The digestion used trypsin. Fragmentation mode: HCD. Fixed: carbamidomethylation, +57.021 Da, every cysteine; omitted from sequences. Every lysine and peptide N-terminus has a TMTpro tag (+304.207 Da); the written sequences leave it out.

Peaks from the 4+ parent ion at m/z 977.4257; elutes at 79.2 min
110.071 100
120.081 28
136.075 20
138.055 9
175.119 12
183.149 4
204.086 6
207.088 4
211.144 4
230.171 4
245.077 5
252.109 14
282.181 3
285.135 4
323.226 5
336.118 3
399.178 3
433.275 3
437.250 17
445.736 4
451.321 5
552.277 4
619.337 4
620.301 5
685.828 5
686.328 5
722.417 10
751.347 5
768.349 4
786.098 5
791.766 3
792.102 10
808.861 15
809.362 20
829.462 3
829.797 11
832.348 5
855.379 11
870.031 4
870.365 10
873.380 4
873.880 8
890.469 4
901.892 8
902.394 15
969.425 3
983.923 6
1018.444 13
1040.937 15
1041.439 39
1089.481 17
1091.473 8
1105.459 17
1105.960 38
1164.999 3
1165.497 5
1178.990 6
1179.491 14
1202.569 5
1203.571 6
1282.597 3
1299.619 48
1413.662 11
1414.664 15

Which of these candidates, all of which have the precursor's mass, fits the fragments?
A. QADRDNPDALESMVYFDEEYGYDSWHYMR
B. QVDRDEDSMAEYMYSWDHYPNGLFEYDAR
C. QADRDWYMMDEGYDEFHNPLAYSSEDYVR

QADRDWYMMDEGYDEFHNPLAYSSEDYVR, listed as C. A count of matched b and y ions gives 5 for A, 2 for B and 24 for C.

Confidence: 99%
Ion assignments: 175.119: y1 | 437.250: y3 | 552.277: y4 | 768.349: y6 | 855.379: y7 | 1018.444: y8 | 1089.481: y9 | 1202.569: y10 | 1299.619: y11 | 1413.662: y12 | 433.275: b1 | 619.337: b3 | 890.469: b5 | 445.736: b5^2+ | 620.301: b7^2+ | 685.828: b8^2+ | 751.347: b9^2+ | 808.861: b10^2+ | 873.380: b11^2+ | 901.892: b12^2+ | 1040.937: b14^2+ | 1105.459: b15^2+ | 1178.990: b16^2+ | 870.031: b18^3+ | 1282.597: y11-17 | 183.149: int(PL-28) | 211.144: int(PL) | 245.077: int(DE) | 252.109: int(HN) | 282.181: int(PLA) | 285.135: int(FH) | 336.118: int(GYD) | 399.178: int(FHN) | 110.071: imm H | 120.081: imm F | 136.075: imm Y | 686.328: b8^2+ isotope | 809.362: b10^2+ isotope | 870.365: b18^3+ isotope | 902.394: b12^2+ isotope | 1105.960: b15^2+ isotope | 1179.491: b16^2+ isotope | 1203.571: y10 isotope | 1414.664: y12 isotope